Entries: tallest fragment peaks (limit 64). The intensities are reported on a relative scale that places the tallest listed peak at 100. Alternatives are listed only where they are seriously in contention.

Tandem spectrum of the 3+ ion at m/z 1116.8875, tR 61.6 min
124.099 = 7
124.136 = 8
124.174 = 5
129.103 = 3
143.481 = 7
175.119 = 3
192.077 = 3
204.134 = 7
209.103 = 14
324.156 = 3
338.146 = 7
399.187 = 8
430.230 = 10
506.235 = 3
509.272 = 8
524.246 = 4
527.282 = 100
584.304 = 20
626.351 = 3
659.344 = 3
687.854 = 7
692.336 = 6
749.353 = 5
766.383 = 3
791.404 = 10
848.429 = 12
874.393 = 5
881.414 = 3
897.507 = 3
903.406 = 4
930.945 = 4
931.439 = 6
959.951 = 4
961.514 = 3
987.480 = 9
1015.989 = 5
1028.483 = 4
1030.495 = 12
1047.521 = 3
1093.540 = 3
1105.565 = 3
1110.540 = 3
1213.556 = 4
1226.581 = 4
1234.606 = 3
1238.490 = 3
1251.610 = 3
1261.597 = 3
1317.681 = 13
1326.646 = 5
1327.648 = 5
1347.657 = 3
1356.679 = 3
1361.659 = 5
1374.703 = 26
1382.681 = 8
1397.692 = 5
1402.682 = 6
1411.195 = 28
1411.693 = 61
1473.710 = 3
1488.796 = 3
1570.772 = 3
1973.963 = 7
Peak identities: none made
Candidates: no confident match

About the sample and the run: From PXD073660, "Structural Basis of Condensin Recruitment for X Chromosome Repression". In terms of species, the sample is from Caenorhabditis elegans. Sample conditions: treatment: BS3 cross-linking; dose: 0.5 mM BS3; extract: in-gel trypsin digest of cross-linked bands. The sample was digested using trypsin. Run on Orbitrap Ascend.